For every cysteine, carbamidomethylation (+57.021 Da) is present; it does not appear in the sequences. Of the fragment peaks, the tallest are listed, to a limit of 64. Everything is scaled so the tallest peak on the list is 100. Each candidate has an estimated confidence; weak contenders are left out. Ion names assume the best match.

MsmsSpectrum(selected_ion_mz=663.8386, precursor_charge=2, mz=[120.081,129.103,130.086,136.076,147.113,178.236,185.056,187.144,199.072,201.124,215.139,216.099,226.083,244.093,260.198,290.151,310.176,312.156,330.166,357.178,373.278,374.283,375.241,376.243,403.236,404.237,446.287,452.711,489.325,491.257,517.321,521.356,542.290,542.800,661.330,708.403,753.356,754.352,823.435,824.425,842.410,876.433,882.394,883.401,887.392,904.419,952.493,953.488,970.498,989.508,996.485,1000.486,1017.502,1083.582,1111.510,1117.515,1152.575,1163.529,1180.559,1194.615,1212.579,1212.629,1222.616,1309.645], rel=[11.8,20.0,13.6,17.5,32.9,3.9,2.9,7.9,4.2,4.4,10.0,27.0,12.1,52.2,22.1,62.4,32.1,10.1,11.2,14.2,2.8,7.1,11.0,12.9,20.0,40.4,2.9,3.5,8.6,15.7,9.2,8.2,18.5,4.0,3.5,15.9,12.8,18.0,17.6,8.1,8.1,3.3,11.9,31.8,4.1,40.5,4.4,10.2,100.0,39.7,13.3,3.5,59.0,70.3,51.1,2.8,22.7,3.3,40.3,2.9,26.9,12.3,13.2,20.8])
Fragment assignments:
147.113: y_1
310.176: y_2
708.403: y_5
823.435: y_6
970.498: y_7
1083.582: y_8
542.290: y_8^2+
1212.629: y_9
244.093: b_2
357.178: b_3
904.419: b_7
452.711: b_7^2+
1017.502: b_8
1180.559: b_9
129.103: y_1-H2O
130.086: y_1-NH3
952.493: y_7-H2O
1194.615: y_9-H2O
226.083: b_2-H2O
887.392: b_7-NH3
1000.486: b_8-NH3
1163.529: b_9-NH3
216.099: a_2
989.508: a_8
1152.575: a_9
120.081: F immonium
136.076: Y immonium
Shortlist:
1. NEIFDREIYK - firm
Modifications: none; Precursor error: +0.8 ppm; Share of listed intensity explained: 57%; Bond coverage: 8 of 9; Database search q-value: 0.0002; Taxon: Trichoplusia ni; Residues whose order the peaks leave open: R6-E7

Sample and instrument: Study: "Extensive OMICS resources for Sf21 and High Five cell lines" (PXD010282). The study covers Spodoptera frugiperda and Trichoplusia ni. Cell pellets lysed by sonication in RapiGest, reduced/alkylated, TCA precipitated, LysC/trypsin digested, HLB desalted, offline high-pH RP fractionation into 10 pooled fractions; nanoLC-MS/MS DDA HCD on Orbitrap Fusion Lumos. Recorded for this sample: strain: High Five; material: cells; extract: tryptic peptides, high pH reversed-phase prefractionated; method: MaxQuant Andromeda peak list, HCD FTMS. The protease used was trypsin. Fragment peaks have been charge-reduced to 1+ wherever their charge could be determined.